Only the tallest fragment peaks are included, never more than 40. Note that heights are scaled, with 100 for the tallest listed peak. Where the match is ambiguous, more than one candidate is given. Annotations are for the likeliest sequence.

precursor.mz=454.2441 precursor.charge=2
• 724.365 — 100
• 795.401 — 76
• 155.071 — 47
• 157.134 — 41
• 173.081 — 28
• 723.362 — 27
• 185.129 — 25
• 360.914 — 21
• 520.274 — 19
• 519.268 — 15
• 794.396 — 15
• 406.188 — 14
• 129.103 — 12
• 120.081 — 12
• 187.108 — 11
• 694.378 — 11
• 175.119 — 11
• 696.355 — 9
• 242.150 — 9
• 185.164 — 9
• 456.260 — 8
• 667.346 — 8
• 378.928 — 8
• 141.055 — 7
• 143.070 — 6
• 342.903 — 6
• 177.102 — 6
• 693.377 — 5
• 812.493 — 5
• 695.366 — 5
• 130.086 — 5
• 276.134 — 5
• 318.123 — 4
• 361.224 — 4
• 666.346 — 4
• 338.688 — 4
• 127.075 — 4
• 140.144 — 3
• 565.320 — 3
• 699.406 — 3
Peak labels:
mz,ion
157.134,a2
723.362,y6
185.129,b2
519.268,y4
794.396,y7
406.188,y3
120.081,immonium F
175.119,y1
242.150,b3
276.134,internal AGF
318.123,y2-NH3
666.346,y5
Ranked matches:
1) IAGFLAC[Carbamidomethyl]R (firm, 99%)
Mods: carbamidomethylation on C7
Calculated monoisotopic mass: 906.4746 Da
Error: -1.0 ppm
Matched intensity: 29%
Residues the ladder does not order: A6-C7

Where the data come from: Proteins were subjected to digestion with trypsin. Spectra from LTQ Orbitrap Elite, fragmentation method HCD.